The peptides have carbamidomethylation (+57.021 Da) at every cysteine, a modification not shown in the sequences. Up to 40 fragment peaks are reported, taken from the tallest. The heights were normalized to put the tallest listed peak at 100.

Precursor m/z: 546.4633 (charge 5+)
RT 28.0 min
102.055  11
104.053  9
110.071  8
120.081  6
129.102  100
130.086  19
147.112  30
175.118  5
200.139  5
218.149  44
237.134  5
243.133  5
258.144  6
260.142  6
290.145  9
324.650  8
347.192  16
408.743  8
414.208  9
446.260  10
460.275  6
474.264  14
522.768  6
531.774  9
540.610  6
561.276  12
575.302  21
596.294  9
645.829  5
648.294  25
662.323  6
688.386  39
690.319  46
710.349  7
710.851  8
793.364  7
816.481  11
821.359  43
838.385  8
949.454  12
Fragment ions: none made
Peptide call: no peptide assigned
Measured neutral mass: 2727.280 Da

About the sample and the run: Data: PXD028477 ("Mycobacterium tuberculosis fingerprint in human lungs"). The study covers Homo sapiens and Mycobacterium tuberculosis H37Rv. Proof-of-concept study testing whether pulmonary tuberculosis can be diagnosed from exhaled breath condensate (EBC) by detecting Mycobacterium tuberculosis lipids, lipoarabinomannan and proteins. Label-free proteomics compared individual EBCs from smear-positive adult TB patients and culture- or smear-positive children with healthy adults, healthy children and adults with bacterial pneumonia, and followed some children during anti-TB treatment. Experimental condition: material: exhaled breath condensate; extract: total protein, trypsin digest. The digestion used trypsin. The instrument in this experiment was Q Exactive HF-X.